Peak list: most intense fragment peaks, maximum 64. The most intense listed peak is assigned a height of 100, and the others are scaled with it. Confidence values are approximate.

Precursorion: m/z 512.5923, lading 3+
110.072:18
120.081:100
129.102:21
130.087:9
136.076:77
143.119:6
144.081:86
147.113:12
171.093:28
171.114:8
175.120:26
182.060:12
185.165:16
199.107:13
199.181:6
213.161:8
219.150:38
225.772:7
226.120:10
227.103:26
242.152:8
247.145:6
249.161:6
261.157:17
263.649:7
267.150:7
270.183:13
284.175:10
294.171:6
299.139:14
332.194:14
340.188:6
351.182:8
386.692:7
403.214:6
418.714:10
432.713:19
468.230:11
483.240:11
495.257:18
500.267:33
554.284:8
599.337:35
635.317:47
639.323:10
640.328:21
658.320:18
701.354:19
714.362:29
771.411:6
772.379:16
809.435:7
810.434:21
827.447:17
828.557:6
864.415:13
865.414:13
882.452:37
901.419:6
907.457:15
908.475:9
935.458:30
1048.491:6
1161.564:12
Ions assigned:
imm. H: 110.072
imm. F: 120.081
y_1+: 175.120
a_2+: 219.150
int. AGL: 242.152
b_2+: 247.145
y_6++: 386.692
int. HPFT: 483.240
y_5+: 635.317
y_6+: 772.379
y_7+: 901.419
y_8+: 1048.491
y_9+: 1161.564
Interpretation: FVAGLFEHPFTDR, probability 99%
Calculated mass: 1534.7569 Da
Intensity explained: 26%
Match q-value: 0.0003
Likely interfering peptide: RHPYFYAPELLYYANK, 4+, precursor 512.01. Ions: y_1+ 147.113, y_2+ 261.157, b_2+ 294.171, y_3+ 332.194, y_4+ 495.257, b_4+ 554.284, y_5+ 658.320, b_5+ 701.354, y_6+ 771.411, b_6+ 864.415, b_7+ 935.458

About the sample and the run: Peptides were generated by digestion with trypsin. The data were collected using HCD fragmentation.